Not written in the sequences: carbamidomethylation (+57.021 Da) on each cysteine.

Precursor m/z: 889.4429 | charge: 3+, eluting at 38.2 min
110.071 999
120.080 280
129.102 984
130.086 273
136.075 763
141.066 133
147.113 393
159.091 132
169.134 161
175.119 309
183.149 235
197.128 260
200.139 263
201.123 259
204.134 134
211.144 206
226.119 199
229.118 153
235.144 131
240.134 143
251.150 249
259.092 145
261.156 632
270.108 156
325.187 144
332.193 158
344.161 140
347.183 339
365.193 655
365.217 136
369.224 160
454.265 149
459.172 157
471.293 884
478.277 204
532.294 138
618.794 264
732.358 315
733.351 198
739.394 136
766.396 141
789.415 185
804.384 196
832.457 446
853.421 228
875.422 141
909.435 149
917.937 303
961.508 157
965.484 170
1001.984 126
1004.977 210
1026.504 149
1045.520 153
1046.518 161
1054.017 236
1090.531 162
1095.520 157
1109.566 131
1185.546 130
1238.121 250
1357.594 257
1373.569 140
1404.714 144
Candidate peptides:
1. NLHLNFQSATHAEIEEPYTPINK (0.90)
PTMs: none; Order not shown by the fragments: N1-H3, N5-F6, Q7-E13, P17-T19, P20-I21
Peak annotations: 147.113: y1, 261.156: y2, 471.293: y4, 832.457: y7, 961.508: y8, 1090.531: y9, 365.193: b3, 478.277: b4, 739.394: b6, 732.358: b13++, 853.421: b15++, 917.937: b16++, 129.102: y1-H2O, 130.086: y1-NH3, 454.265: y4-NH3, 347.183: b3-H2O, 909.435: b16-NH3++, 200.139: a2, 183.149: int. PI-CO, 211.144: int. PI, 251.150: int. LH, 259.092: int. EE, 325.187: int. PIN, 110.071: Imm-H, 120.080: Imm-F, 136.075: Imm-Y

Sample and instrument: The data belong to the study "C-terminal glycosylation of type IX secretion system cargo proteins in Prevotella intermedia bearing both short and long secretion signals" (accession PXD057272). Derived from Prevotella intermedia ATCC 25611 = DSM 20706. Sample details: strain: ATCC 25611; medium: brain-heart infusion and tryptic soy broth with hemin, vitamin K and cysteine; time: 24 h growth. Digestion protease: trypsin. Data acquired on Orbitrap Fusion Lumos.